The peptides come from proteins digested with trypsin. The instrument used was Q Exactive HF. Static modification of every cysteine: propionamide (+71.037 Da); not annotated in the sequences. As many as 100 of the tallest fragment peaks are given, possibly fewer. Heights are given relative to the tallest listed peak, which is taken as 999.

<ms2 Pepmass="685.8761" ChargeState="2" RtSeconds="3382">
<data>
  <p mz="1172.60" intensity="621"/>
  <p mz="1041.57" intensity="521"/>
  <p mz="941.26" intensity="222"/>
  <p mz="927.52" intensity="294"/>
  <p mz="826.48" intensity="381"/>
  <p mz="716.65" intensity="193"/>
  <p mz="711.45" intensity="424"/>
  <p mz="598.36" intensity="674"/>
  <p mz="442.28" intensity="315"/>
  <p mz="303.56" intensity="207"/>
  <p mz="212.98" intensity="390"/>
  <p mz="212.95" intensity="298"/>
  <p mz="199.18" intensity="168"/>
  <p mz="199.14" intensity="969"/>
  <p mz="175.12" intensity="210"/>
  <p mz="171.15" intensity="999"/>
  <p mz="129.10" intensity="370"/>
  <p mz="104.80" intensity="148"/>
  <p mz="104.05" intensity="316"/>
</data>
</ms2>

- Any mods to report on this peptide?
  No.

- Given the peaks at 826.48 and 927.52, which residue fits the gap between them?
  The spacing of 101.04 matches threonine (T), whose residue mass is 101.05.

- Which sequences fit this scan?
  VVMNTDLGVGPIR
Posterior probability: 99%

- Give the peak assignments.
  - y1 +R, 175.12
- y4 +GPI, 442.28
- y6 +GV, 598.36
- y7 +L, 711.45
- y8 +D, 826.48
- y9 +T, 927.52
- y10 +N, 1041.57
- y11 +M, 1172.60
- b2 +VV, 199.14
- a2, 171.15
- Imm-M, 104.05

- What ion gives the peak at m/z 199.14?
  The ion observed at m/z 199.14 is b2. It represents the first 2 residues (VV), charge 1+.

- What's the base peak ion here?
  At m/z 171.15: a2, corresponding to the first 2 residues (VV), charge 1+, minus CO.